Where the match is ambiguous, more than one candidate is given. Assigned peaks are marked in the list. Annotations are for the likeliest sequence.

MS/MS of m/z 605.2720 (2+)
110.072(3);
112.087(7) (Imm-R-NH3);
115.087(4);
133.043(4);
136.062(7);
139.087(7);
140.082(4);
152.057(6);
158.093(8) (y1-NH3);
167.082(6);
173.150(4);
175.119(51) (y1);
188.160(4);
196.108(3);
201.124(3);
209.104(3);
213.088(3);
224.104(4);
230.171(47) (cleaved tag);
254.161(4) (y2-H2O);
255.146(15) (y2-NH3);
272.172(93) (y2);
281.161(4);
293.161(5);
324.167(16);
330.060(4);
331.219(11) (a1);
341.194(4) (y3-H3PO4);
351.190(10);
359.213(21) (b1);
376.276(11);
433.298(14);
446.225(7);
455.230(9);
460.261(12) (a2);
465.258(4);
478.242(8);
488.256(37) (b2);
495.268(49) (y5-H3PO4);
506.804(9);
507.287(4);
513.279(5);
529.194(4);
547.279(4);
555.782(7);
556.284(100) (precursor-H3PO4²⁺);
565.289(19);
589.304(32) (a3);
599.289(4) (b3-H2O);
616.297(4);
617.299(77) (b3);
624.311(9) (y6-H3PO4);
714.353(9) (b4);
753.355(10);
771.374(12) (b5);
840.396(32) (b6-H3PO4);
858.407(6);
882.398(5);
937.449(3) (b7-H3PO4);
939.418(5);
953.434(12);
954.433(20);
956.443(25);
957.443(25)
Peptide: [+229.1629]-EEEPGS[+79.9663]PR
Assignment confidence: confident, 99%
Other candidates: n/a
Explained intensity: 66% | Protein: Tumor suppressor candidate gene 1 protein homolog (Tusc1, Q673H1) | Taxon: Mus musculus

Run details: The sample is from Mus musculus. Conditions of this sample: strain: C57BL/6J; material: pancreatic islets.